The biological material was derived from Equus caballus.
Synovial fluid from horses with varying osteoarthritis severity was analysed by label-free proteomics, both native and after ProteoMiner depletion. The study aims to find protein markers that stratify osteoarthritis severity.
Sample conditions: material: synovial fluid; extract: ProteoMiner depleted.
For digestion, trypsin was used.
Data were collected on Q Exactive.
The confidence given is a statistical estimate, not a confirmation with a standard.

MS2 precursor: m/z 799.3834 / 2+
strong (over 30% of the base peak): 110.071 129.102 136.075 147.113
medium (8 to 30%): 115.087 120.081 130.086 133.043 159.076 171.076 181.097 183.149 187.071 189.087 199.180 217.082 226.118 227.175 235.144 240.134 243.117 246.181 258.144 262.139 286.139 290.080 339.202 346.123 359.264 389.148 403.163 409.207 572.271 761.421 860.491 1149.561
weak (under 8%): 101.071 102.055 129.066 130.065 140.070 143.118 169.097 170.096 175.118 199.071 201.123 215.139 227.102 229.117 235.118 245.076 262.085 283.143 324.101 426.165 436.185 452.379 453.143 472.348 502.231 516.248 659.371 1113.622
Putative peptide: ADVYC(cam)EVC(cam)ELLVK (prob. 99%)
Monoisotopic mass: 1596.7528 Da
Precursor mass error: -0.3 ppm
Share of listed intensity explained: 46%
Bond coverage: 9 of 12
Protein: Prosaposin (PSAP, F6YQM5)
Protein positions: 311-323
Protein's organism: Equus caballus
Order taken from the database: A1-D2, C5-E6, C8-E9
Annotation:
- immonium Y, 136.075
- y1-H2O, 129.102
- y1, 147.113
- b3, 286.139
- y1-NH3, 130.086
- internal C(cam)EL, 403.163
- b2, 187.071
- internal C(cam)EV, 389.148
- a3, 258.144
- y2, 246.181
- immonium C(cam), 133.043
- y9, 1149.561
- y6, 761.421
- y3, 359.264
- y7, 860.491
- a2, 159.076
- immonium E, 102.055
- internal C(cam)ELL, 516.248
- y4, 472.348
- internal VC(cam)EL, 502.231
- internal YC(cam)E, 453.143